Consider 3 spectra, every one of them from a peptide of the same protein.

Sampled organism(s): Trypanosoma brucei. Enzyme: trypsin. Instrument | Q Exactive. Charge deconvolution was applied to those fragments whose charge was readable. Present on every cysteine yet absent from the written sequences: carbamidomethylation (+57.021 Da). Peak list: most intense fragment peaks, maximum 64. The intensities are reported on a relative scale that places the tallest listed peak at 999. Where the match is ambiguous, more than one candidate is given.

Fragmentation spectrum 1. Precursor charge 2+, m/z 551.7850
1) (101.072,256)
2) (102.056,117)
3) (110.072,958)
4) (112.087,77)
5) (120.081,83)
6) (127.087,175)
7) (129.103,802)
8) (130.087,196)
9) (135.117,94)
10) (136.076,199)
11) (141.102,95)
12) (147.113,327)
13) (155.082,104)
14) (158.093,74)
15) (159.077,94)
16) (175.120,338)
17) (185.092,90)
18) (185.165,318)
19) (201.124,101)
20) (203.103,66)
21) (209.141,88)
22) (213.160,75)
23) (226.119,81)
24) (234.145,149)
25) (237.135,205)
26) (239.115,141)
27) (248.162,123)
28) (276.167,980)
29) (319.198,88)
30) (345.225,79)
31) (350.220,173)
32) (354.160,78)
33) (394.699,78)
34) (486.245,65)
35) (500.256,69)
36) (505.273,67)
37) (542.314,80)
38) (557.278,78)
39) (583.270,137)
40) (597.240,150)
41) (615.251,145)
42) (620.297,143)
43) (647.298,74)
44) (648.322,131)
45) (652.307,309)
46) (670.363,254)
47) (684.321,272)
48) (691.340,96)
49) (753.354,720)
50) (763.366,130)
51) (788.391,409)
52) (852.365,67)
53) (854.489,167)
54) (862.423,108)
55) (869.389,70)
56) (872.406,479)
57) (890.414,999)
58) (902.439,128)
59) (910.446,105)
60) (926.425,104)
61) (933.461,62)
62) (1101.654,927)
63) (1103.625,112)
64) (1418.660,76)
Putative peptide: IVHTFNDTR
How sure: 99%
Ions assigned:
1) (101.072,256) unknown
2) (102.056,117) unknown
3) (110.072,958) H immonium
4) (112.087,77) R-NH3 immonium
5) (120.081,83) F immonium
6) (127.087,175) unknown
7) (129.103,802) unknown
8) (130.087,196) unknown
9) (135.117,94) unknown
10) (136.076,199) unknown
11) (141.102,95) unknown
12) (147.113,327) unknown
13) (155.082,104) unknown
14) (158.093,74) y1-NH3
15) (159.077,94) unknown
16) (175.120,338) y1
17) (185.092,90) unknown
18) (185.165,318) a2
19) (201.124,101) unknown
20) (203.103,66) unknown
21) (209.141,88) internal-VH-CO
22) (213.160,75) b2
23) (226.119,81) unknown
24) (234.145,149) unknown
25) (237.135,205) internal-VH
26) (239.115,141) internal-HT
27) (248.162,123) unknown
28) (276.167,980) y2
29) (319.198,88) unknown
30) (345.225,79) unknown
31) (350.220,173) b3
32) (354.160,78) unknown
33) (394.699,78) unknown
34) (486.245,65) y8-H2O 2+
35) (500.256,69) unknown
36) (505.273,67) unknown
37) (542.314,80) unknown
38) (557.278,78) unknown
39) (583.270,137) unknown
40) (597.240,150) unknown
41) (615.251,145) unknown
42) (620.297,143) unknown
43) (647.298,74) unknown
44) (648.322,131) unknown
45) (652.307,309) y5
46) (670.363,254) unknown
47) (684.321,272) unknown
48) (691.340,96) unknown
49) (753.354,720) y6
50) (763.366,130) unknown
51) (788.391,409) unknown
52) (852.365,67) unknown
53) (854.489,167) unknown
54) (862.423,108) unknown
55) (869.389,70) unknown
56) (872.406,479) y7-H2O
57) (890.414,999) y7
58) (902.439,128) unknown
59) (910.446,105) b8-H2O
60) (926.425,104) unknown
61) (933.461,62) unknown
62) (1101.654,927) unknown
63) (1103.625,112) unknown
64) (1418.660,76) unknown

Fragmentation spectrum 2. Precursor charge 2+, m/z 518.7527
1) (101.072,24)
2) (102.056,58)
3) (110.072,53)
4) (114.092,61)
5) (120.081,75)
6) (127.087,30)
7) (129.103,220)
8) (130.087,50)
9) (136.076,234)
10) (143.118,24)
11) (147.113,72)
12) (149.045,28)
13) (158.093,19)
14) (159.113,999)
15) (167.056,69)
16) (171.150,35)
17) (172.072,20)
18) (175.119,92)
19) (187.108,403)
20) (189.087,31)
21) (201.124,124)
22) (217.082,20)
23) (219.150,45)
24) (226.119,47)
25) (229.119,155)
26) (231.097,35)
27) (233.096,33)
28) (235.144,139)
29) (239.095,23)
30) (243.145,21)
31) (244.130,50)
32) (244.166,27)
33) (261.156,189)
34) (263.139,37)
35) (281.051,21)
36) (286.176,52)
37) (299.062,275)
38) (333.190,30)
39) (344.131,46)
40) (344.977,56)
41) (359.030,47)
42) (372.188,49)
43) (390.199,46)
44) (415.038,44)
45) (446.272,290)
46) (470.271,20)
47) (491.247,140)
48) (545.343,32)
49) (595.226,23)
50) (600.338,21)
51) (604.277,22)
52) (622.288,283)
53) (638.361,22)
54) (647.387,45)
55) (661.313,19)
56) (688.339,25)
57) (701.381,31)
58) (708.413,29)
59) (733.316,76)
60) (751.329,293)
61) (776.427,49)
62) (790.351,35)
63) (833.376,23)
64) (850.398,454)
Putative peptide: SVVEMTENK
How sure: 99%
Ions assigned:
1) (101.072,24) unknown
2) (102.056,58) E immonium
3) (110.072,53) unknown
4) (114.092,61) unknown
5) (120.081,75) unknown
6) (127.087,30) unknown
7) (129.103,220) y1-H2O
8) (130.087,50) y1-NH3
9) (136.076,234) unknown
10) (143.118,24) unknown
11) (147.113,72) y1
12) (149.045,28) unknown
13) (158.093,19) unknown
14) (159.113,999) a2
15) (167.056,69) unknown
16) (171.150,35) unknown
17) (172.072,20) unknown
18) (175.119,92) unknown
19) (187.108,403) b2
20) (189.087,31) unknown
21) (201.124,124) internal-VE-CO
22) (217.082,20) unknown
23) (219.150,45) unknown
24) (226.119,47) unknown
25) (229.119,155) internal-VE
26) (231.097,35) internal-TE
27) (233.096,33) internal-MT
28) (235.144,139) unknown
29) (239.095,23) unknown
30) (243.145,21) y2-H2O
31) (244.130,50) y2-NH3
32) (244.166,27) unknown
33) (261.156,189) y2
34) (263.139,37) unknown
35) (281.051,21) unknown
36) (286.176,52) b3
37) (299.062,275) unknown
38) (333.190,30) unknown
39) (344.131,46) unknown
40) (344.977,56) unknown
41) (359.030,47) unknown
42) (372.188,49) y3-H2O
43) (390.199,46) y3
44) (415.038,44) unknown
45) (446.272,290) unknown
46) (470.271,20) unknown
47) (491.247,140) y4
48) (545.343,32) unknown
49) (595.226,23) unknown
50) (600.338,21) unknown
51) (604.277,22) y5-H2O
52) (622.288,283) y5
53) (638.361,22) unknown
54) (647.387,45) unknown
55) (661.313,19) unknown
56) (688.339,25) unknown
57) (701.381,31) unknown
58) (708.413,29) unknown
59) (733.316,76) y6-H2O
60) (751.329,293) y6
61) (776.427,49) unknown
62) (790.351,35) unknown
63) (833.376,23) y7-NH3
64) (850.398,454) y7

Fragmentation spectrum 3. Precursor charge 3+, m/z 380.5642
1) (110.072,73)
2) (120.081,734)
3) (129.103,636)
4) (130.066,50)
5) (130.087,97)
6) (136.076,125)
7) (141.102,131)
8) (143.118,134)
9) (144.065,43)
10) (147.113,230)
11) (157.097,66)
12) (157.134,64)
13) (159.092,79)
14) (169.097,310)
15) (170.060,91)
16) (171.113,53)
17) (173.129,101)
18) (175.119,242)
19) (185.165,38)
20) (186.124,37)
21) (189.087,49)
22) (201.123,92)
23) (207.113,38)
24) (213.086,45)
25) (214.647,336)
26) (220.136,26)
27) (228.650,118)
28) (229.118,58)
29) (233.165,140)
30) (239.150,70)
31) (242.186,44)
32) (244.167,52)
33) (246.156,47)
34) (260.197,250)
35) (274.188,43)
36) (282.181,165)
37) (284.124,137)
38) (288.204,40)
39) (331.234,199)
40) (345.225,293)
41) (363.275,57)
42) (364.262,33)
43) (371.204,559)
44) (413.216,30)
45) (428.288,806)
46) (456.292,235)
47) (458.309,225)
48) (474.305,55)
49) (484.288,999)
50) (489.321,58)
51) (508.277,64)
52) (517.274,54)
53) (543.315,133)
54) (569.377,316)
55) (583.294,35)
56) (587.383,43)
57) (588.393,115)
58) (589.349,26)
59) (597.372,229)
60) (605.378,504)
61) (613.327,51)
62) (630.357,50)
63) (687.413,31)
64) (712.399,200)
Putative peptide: VRDLLDPALK
How sure: 99%
Ions assigned:
1) (110.072,73) unknown
2) (120.081,734) b2-NH3 2+
3) (129.103,636) y1-H2O
4) (130.066,50) unknown
5) (130.087,97) y1-NH3
6) (136.076,125) unknown
7) (141.102,131) internal-PA-CO
8) (143.118,134) unknown
9) (144.065,43) unknown
10) (147.113,230) y1
11) (157.097,66) unknown
12) (157.134,64) unknown
13) (159.092,79) unknown
14) (169.097,310) internal-PA
15) (170.060,91) unknown
16) (171.113,53) unknown
17) (173.129,101) unknown
18) (175.119,242) unknown
19) (185.165,38) unknown
20) (186.124,37) unknown
21) (189.087,49) unknown
22) (201.123,92) internal-DL-CO
23) (207.113,38) unknown
24) (213.086,45) internal-DP
25) (214.647,336) y4 2+
26) (220.136,26) unknown
27) (228.650,118) unknown
28) (229.118,58) internal-DL
29) (233.165,140) unknown
30) (239.150,70) b2-NH3
31) (242.186,44) y2-H2O
32) (244.167,52) unknown
33) (246.156,47) unknown
34) (260.197,250) y2
35) (274.188,43) unknown
36) (282.181,165) internal-PAL
37) (284.124,137) internal-DPA
38) (288.204,40) unknown
39) (331.234,199) y3
40) (345.225,293) unknown
41) (363.275,57) unknown
42) (364.262,33) unknown
43) (371.204,559) b3
44) (413.216,30) unknown
45) (428.288,806) y4
46) (456.292,235) a4
47) (458.309,225) unknown
48) (474.305,55) unknown
49) (484.288,999) b4
50) (489.321,58) unknown
51) (508.277,64) unknown
52) (517.274,54) unknown
53) (543.315,133) y5
54) (569.377,316) a5
55) (583.294,35) unknown
56) (587.383,43) unknown
57) (588.393,115) unknown
58) (589.349,26) unknown
59) (597.372,229) b5
60) (605.378,504) unknown
61) (613.327,51) unknown
62) (630.357,50) unknown
63) (687.413,31) unknown
64) (712.399,200) b6

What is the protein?
Kinesin-like protein (Tb08.26A17.630, Q57XC6).

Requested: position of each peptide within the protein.
SVVEMTENK (109-117), IVHTFNDTR (148-156), VRDLLDPALK (258-267).

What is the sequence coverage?
4%, that is 28 of 750 residues.